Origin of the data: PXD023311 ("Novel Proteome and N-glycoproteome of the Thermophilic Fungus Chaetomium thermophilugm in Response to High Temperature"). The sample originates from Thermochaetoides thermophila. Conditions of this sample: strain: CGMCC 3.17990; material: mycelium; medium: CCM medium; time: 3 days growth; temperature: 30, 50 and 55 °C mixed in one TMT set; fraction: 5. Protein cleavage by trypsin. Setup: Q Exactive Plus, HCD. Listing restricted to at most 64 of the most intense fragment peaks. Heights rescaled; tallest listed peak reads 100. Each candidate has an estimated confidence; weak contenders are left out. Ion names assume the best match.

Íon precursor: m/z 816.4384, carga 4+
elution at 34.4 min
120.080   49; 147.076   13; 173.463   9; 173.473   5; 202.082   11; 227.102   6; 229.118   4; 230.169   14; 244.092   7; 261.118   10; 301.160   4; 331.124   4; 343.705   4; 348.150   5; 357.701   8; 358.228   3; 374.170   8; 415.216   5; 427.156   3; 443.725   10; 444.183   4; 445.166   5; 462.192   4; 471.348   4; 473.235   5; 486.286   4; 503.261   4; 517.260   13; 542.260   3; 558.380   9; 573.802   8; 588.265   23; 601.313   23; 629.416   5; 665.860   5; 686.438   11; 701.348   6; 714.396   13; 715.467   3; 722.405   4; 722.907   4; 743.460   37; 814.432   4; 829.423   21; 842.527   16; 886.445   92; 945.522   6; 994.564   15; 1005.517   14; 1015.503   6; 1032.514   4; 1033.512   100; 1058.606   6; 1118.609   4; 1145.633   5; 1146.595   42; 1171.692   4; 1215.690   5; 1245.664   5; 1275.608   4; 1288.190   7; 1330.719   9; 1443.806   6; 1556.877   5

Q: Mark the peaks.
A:
y1+: 147.076
y2+: 261.118
y3+: 348.150
y4+: 462.192
y11+: 1275.608
b1+: 358.228
b2+: 486.286
b3+: 601.313
b4+: 714.396
b5+: 829.423
b6+: 886.445
b7+: 1033.512
b8+: 1146.595
b9+: 1245.664
b15++: 994.564
b20++: 1288.190
y2-NH3+: 244.092
y3-NH3+: 331.124
y4-H2O+: 444.183
y4-NH3+: 445.166
b7-H2O+: 1015.503
a7+: 1005.517
internal NS: 202.082
internal PE: 227.102
internal DI: 229.118
internal PEF: 374.170
internal LK(tmt): 471.348
internal PEFV: 473.235
internal SLK(tmt): 558.380
internal PEFVD: 588.265
internal ASLK(tmt): 629.416
internal PEFVDI: 701.348
immonium F: 120.080
tag ion: 230.169

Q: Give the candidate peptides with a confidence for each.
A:
1. (tmt)-QQDIDGFLVGGASLK(tmt)PEFVDIINSNQ, 99%

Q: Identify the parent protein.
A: Triosephosphate isomerase (CTHT_0025650, G0S613, Chaetomium thermophilum), residues 225 to 250.